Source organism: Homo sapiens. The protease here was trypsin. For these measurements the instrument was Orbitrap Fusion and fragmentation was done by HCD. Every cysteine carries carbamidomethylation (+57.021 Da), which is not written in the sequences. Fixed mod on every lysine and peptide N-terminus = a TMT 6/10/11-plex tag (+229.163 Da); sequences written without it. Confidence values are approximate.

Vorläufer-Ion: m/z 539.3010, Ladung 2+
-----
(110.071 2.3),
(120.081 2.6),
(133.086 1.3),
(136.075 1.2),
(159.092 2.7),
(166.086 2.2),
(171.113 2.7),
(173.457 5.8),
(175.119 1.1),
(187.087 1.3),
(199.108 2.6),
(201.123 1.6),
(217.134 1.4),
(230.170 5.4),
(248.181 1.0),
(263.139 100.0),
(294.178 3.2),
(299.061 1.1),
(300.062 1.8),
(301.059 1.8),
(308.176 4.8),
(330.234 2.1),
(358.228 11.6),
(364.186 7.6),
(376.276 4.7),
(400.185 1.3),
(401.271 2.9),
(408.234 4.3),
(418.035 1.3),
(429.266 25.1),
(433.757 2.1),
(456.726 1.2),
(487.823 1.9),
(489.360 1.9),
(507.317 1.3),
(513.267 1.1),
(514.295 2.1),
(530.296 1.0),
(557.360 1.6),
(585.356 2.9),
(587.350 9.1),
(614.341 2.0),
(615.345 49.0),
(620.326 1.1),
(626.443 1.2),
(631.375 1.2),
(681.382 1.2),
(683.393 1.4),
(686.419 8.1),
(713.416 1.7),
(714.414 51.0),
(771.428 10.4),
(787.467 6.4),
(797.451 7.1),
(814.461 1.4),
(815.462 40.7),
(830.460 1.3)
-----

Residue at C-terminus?
It is phenylalanine (F).

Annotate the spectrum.
166.086 is y1 +F, 263.139 is y2 +P, 364.186 is y3 +T, 358.228 is b1 +Q, 429.266 is b2 +A, 615.345 is b3 +W, 714.414 is b4 +V, 815.462 is b5 +T, 797.451 is b5-18, 330.234 is a1, 401.271 is a2, 587.350 is a3, 686.419 is a4, 787.467 is a5, 530.296 is parent-18^2+, 171.113 is int. TP-28, 199.108 is int. TP, 201.123 is int. VT, 120.081 is immonium F, 159.092 is immonium W, 230.170 is whole tag

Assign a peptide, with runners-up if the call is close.
QAWVTPF
Probability: 99%
Could also be: none

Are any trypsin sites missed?
No.

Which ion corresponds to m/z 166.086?
That's y1 at m/z 166.086, in other words the last residue (F), charge 1+.

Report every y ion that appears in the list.
y1, y2 and y3.